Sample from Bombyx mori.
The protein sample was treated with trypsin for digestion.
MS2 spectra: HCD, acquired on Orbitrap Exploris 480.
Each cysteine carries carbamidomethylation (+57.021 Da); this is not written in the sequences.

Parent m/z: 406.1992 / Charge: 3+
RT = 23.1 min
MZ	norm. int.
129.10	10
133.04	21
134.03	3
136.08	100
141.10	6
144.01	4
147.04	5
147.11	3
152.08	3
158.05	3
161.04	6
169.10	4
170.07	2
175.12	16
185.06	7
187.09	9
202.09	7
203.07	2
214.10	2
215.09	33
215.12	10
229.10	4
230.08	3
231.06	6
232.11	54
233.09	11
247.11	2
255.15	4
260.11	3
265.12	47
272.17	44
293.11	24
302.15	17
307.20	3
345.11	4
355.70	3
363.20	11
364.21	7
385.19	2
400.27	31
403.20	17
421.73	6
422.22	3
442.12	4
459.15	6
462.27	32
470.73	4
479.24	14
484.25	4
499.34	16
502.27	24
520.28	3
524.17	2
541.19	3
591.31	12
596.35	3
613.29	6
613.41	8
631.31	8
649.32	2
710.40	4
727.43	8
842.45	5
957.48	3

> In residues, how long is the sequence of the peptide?
Residues: 10.

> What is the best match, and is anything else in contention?
CVN[Deamidated]DNNVKPR (confidence 0.99)

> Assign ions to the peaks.
175.12 [y(1)] | 272.17 [y(2)] | 400.27 [y(3)] | 499.34 [y(4)] | 307.20 [y(5)^2] | 727.43 [y(6)] | 364.21 [y(6)^2] | 842.45 [y(7)] | 421.73 [y(7)^2] | 957.48 [y(8)] | 479.24 [y(8)^2] | 260.11 [b(2)] | 255.15 [y(2)-NH3] | 596.35 [y(5)-NH3] | 710.40 [y(6)-NH3] | 355.70 [y(6)-NH3^2] | 470.73 [y(8)-NH3^2] | 133.04 [a(1)] | 232.11 [a(2)] | 345.11 [int. N[Deamidated]DN] | 459.15 [int. N[Deamidated]DNN]

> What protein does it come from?
Apolipophorins (A0A8R2AHC4), residues 486 to 495; it is shared, with other genes numbering 2.